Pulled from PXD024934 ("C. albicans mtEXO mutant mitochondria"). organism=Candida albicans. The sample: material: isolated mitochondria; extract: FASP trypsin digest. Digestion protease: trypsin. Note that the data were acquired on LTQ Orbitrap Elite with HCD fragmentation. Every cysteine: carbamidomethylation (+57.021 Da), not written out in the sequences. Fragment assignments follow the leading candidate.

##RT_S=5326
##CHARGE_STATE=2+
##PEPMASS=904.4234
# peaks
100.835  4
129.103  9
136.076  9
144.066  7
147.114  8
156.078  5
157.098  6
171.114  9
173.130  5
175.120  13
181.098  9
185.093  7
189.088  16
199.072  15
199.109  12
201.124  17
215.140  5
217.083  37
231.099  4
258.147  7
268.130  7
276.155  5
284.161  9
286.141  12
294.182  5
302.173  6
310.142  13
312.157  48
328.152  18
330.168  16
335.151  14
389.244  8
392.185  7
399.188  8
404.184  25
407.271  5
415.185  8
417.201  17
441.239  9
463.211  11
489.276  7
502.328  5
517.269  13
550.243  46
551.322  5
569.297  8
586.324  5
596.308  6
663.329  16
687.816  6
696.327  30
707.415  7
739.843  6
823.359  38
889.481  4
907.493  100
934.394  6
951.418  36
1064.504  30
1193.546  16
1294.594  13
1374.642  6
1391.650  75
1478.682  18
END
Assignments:
175.120  y1 +R
335.151  y2 +C
463.211  y3 +Q
550.243  y4 +S
663.329  y5 +I
823.359  y6 +C
951.418  y7 +Q
1064.504  y8 +L
1193.546  y9 +E
1294.594  y10 +T
1391.650  y11 +P
696.327  y11^2
1478.682  y12 +S
739.843  y12^2
217.083  b2 +DT
330.168  b3 +L
417.201  b4 +S
934.394  y7-17
687.816  y11-17^2
199.072  b2-18
312.157  b3-18
399.188  b4-18
189.088  a2
302.173  a3
157.098  int SP-28
171.114  int PT-28
173.130  int LS-28
181.098  int PT-18
185.093  int SP
199.109  int PT
201.124  int LS
215.140  int TL
231.099  int TE
268.130  int SPT-18
286.141  int SPT
310.142  int PTE-18
328.152  int PTE
415.185  int SPTE
441.239  int PTEL
569.297  int PTELQ
Ranking:
1) DTLSPTELQCISQCR	99%
Mods: only the fixed ones; Calculated monoisotopic mass: 1806.8240 Da; Precursor error: +4.5 ppm; Share of listed intensity explained: 72%; From protein: Mitochondrial import inner membrane translocase subunit TIM13 (TIM13, Q5AF54); Residues: 70-84; Order not fixed by the main ion series: D1-T2